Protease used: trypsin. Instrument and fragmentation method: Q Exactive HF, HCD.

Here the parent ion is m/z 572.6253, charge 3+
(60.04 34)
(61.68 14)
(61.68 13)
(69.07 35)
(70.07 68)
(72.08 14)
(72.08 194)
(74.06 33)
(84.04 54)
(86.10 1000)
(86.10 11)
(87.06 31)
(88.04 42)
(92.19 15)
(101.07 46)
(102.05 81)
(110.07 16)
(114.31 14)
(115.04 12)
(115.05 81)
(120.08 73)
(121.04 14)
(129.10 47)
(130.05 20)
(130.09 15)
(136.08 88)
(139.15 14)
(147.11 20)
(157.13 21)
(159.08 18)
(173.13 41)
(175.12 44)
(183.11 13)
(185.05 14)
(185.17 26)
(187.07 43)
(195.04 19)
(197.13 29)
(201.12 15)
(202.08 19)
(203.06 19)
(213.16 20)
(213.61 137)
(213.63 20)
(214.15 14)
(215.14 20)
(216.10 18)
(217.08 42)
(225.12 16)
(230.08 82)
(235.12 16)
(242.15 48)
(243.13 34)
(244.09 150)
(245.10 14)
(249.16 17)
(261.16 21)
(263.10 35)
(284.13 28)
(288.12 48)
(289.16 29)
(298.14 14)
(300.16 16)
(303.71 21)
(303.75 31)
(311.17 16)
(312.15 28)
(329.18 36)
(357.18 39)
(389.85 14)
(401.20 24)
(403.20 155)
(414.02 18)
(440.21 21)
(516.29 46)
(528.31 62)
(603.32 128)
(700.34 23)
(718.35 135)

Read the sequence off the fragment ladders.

The precursor ion (m/z 572.6253, charge 3+) has a neutral mass of 1714.854 Da.

y series, C-terminal end first, starting from the mass of water plus a proton (19.018):
y1 175.12: +156.10 = R
y2 289.16: +114.04 = N
y3 403.20: +114.04 = N
y4 516.29: +113.09 = L/I
y5 603.32: +87.03 = S
y6 718.35: +115.03 = D
Remaining mass between the last y ion and MH+: 997.51 = a gap of unknown composition

b series, read from the N-terminus, starting from a proton (1.007):
b? 115.05: +114.04 = perhaps N, or G + G
b? 244.09: +129.04 = E
b? 357.18: +113.09 = L/I

The complement of y 718.35 lies 641.34 from b 357.18: a gap of unknown composition

These singly charged ions give only part of the sequence: <gap 114.04>EL<gap 641.34>DSLNNR. I and L are not distinguished.

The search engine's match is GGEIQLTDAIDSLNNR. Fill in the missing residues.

Gap 114.04 -> GG (114.043)
Gap 641.34 -> QLTDAI (641.338)
The peptide's calculated mass is 1714.849 Da.

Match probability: 99%
Peak identities: 60.04 -> imm. S, 74.06 -> imm. T, 84.04 -> imm. E-H2O, 86.10 -> imm. L/I, 87.06 -> a2, 88.04 -> imm. D, 101.07 -> imm. Q, 102.05 -> imm. E, 115.05 -> b2, 159.08 -> internal GE-CO, 173.13 -> internal SL-CO, 175.12 -> y1, 183.11 -> internal SL-H2O, 185.05 -> internal DS-H2O, 187.07 -> internal GE, 197.13 -> internal LT-H2O, 201.12 -> internal SL, 203.06 -> internal DS, 214.15 -> internal IQ-CO, 215.14 -> internal LT, 216.10 -> a3, 217.08 -> internal TD, 225.12 -> internal EI-H2O, 242.15 -> internal IQ, 243.13 -> internal EI, 244.09 -> b3, 288.12 -> internal TDA, 289.16 -> y2, 300.16 -> internal GEI, 329.18 -> a4, 357.18 -> b4, 401.20 -> internal LTDA, 403.20 -> y3, 516.29 -> y4, 603.32 -> y5, 700.34 -> y6-H2O, 718.35 -> y6